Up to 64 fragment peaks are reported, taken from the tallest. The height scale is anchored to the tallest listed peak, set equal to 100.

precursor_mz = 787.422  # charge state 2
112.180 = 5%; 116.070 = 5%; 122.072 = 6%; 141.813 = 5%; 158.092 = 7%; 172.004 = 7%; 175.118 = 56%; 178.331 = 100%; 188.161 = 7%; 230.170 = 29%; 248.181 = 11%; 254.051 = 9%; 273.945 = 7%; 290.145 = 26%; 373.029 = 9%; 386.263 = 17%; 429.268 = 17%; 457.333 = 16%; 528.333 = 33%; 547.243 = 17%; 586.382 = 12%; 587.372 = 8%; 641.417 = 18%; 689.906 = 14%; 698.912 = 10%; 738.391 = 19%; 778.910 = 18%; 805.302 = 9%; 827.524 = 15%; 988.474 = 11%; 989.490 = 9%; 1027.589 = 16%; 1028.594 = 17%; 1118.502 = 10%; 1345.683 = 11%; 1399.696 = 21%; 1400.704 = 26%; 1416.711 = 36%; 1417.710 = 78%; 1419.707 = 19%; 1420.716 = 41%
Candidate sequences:
1) VK[TMT6plex]ELQAEQEDR	secure
Modifications: a TMT 6/10/11-plex tag on K2; Elemental formula: C63[13C]4H113N18[15N]O24; Share of listed intensity explained: 30%; Bonds covered: 6 of 10; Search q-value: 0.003; From protein: Vigilin (HDLBP, Q00341); Taxon: Homo sapiens; Order taken from the database: V1-K2, L4-Q5, A6-E7, Q8-E9
Labelled peaks:
- 158.092: y1-17
- 175.118: y1
- 230.170: cleaved tag
- 290.145: y2
- 457.333: b2
- 547.243: y4
- 586.382: b3
- 778.910: prec-17(2+)
- 827.524: b5
- 988.474: y8
- 1027.589: b7
- 1028.594: b7 M+1

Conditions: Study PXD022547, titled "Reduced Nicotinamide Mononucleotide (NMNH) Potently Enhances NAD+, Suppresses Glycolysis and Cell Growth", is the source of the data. organism=Homo sapiens. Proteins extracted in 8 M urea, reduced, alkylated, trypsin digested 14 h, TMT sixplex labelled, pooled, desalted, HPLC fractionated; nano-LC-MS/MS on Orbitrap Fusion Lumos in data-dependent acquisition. For digestion, trypsin was used. Fragmentation was carried out by HCD, with Orbitrap Fusion Lumos as the instrument.